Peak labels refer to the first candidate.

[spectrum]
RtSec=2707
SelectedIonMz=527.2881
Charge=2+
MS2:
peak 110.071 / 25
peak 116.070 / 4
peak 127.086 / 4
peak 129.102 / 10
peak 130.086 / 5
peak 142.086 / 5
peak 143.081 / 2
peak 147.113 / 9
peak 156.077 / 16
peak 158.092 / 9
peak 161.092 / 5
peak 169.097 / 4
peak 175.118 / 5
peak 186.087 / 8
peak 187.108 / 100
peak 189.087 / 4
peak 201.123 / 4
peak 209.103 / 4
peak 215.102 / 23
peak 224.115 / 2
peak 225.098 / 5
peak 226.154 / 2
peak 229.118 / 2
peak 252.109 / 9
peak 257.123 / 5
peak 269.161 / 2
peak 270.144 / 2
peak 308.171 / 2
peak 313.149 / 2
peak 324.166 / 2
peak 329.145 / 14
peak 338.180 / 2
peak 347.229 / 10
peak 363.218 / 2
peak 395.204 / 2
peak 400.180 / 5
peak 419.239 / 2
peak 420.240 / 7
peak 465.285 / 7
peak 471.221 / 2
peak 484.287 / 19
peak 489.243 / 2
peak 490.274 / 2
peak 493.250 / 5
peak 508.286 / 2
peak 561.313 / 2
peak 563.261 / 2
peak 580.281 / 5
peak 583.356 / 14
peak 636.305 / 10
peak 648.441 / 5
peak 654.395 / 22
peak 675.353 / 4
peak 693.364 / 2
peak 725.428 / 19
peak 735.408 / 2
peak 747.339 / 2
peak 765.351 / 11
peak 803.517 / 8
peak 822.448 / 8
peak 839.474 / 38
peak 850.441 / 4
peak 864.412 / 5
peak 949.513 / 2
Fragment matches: {"187.108": "a2", "839.474": "y8", "110.071": "imm H", "215.102": "b2", "654.395": "y6", "725.428": "y7", "484.287": "y4", "329.145": "b3", "583.356": "y5", "129.102": "y1-H2O", "347.229": "y3", "147.113": "y1", "158.092": "internal NA-CO", "822.448": "y8-NH3", "186.087": "internal NA", "420.240": "y8(2+)", "130.086": "y1-NH3", "257.123": "internal NAA", "400.180": "b4", "225.098": "internal HS", "201.123": "internal SI", "363.218": "y7(2+)", "324.166": "internal VHS", "143.081": "internal AA", "395.204": "internal AVHS", "338.180": "internal HSI", "308.171": "internal AVH", "471.221": "b5"}
Top hit: DVNAAVHSIK
Certainty: secure
Runners-up: none close
Mods: none
Monoisotopic mass: 1052.5615 Da
Error: +0.2 ppm
Share of listed intensity explained: 71%
Bond coverage: 7 of 9
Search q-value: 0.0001

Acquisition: Proteins were proteolysed with trypsin. Instrument used: Q Exactive.